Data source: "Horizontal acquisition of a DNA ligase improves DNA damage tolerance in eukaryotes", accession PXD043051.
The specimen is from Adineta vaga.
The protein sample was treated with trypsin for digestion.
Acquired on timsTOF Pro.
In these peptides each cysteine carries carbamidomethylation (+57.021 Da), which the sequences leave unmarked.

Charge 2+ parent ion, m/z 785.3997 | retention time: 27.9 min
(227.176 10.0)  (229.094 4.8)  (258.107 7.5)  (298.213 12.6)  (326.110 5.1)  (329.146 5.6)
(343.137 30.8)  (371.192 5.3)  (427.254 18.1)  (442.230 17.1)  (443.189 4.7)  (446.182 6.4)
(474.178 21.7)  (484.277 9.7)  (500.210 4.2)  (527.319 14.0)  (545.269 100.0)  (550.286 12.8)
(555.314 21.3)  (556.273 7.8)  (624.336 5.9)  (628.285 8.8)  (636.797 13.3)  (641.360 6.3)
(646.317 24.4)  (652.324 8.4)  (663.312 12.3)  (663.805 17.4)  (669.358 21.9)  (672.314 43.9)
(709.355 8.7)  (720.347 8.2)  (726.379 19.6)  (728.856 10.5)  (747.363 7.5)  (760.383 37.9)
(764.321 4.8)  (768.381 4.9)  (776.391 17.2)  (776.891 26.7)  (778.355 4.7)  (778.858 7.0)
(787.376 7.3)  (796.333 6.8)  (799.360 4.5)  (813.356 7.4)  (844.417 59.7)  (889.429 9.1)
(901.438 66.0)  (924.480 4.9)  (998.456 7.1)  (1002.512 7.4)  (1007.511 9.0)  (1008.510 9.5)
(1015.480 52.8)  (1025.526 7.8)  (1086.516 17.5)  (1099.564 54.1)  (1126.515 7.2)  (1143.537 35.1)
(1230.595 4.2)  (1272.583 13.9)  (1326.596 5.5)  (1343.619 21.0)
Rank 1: IIAEGANGPTTP(ox)AADR (confidence 70%)
Matched peaks: 227.176 -> b2, 258.107 -> internal AEG, 298.213 -> b3, 329.146 -> internal AEGA, 371.192 -> internal IAEG, 427.254 -> b4, 484.277 -> b5, 527.319 -> a6, 545.269 -> y5, 555.314 -> b6, 628.285 -> y13-NH3(2+), 636.797 -> y13(2+), 641.360 -> a7, 646.317 -> y6, 663.312 -> y14-H2O(2+), 663.805 -> y14-NH3(2+), 669.358 -> b7, 672.314 -> y14(2+), 709.355 -> b8-NH3, 720.347 -> y15-NH3(2+), 726.379 -> b8, 728.856 -> y15(2+), 747.363 -> y7, 776.391 -> precursor-H2O(2+), 776.891 -> precursor-NH3(2+), 844.417 -> y8, 901.438 -> y9, 924.480 -> b10, 998.456 -> y10-NH3, 1007.511 -> b11-H2O, 1008.510 -> b11-NH3, 1015.480 -> y10, 1025.526 -> b11, 1086.516 -> y11, 1126.515 -> y12-NH3, 1143.537 -> y12, 1272.583 -> y13, 1326.596 -> y14-NH3, 1343.619 -> y14